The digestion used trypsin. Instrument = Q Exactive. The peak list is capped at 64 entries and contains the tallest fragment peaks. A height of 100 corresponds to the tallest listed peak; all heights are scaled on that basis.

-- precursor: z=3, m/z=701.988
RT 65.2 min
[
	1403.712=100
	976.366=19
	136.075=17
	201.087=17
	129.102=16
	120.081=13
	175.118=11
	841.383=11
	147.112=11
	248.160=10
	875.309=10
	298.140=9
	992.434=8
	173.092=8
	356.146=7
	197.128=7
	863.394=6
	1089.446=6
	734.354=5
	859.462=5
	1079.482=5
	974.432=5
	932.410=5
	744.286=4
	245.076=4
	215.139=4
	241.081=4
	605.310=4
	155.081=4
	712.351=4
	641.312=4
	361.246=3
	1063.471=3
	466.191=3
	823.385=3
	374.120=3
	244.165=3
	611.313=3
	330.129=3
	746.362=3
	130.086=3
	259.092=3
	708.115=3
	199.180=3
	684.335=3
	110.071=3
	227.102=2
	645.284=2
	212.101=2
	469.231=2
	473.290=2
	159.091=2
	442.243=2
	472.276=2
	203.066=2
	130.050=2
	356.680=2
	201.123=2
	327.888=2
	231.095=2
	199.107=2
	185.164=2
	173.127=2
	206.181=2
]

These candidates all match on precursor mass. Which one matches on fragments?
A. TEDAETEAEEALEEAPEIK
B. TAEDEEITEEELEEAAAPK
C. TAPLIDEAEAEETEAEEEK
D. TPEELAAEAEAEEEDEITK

Answer: D
A count of matched b and y ions gives 3 for A, 3 for B, 2 for C and 12 for D.

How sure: firm
Fragment matches: 129.10 = y1-H2O, 130.09 = y1-NH3, 147.11 = y1, 199.11 = b2, 248.16 = y2, 330.13 = int. EAE, 356.15 = int. PEE, 361.25 = y3, 374.12 = int. EED, 472.28 = y4-H2O, 605.31 = y5, 641.31 = b6, 712.35 = b7, 734.35 = y6, 823.39 = b8-H2O, 841.38 = b8, 863.39 = y7, 974.43 = y8-H2O, 992.43 = y8, 1063.47 = y9